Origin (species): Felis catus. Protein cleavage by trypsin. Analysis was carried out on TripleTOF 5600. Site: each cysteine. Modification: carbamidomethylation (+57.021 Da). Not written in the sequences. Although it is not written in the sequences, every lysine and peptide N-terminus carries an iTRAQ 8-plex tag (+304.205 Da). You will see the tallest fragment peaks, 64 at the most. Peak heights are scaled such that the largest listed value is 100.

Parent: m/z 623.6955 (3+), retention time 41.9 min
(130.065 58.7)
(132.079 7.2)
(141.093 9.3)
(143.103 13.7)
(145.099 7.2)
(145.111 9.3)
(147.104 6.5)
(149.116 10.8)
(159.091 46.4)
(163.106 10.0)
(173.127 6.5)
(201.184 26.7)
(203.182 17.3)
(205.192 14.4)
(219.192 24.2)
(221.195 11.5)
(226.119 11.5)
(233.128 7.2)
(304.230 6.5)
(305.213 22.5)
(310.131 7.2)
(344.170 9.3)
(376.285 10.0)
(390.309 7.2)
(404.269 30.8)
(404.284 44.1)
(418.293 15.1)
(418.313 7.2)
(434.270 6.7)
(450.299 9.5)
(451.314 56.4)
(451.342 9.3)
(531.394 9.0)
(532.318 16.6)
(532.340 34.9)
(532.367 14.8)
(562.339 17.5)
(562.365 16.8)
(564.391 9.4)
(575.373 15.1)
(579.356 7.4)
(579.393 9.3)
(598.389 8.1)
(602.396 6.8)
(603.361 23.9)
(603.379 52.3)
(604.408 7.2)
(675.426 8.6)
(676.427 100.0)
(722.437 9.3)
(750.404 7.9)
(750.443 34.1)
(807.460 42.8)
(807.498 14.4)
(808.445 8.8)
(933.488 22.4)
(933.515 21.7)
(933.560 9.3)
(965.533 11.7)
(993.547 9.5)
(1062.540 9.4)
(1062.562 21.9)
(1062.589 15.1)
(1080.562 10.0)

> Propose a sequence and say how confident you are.
VQAFGWSLPQK
Estimated confidence: firm, 99%
Alternatives: none close

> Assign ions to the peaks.
immonium W = 159.091 | internal PQ = 226.119 | whole tag = 305.213 | a1 = 376.285 | b1 = 404.284 | y1 = 451.314 | b2 = 532.340 | y2-NH3 = 562.339 | a3 = 575.373 | b3 = 603.379 | y3 = 676.427 | b4 = 750.443 | b5 = 807.460 | b6 = 993.547 | b7-H2O = 1062.562 | b7 = 1080.562

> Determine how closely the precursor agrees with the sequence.
The calculated m/z equals 623.6996; accordingly, the error equals -6.6 ppm.

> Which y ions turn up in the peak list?
y1 and y3.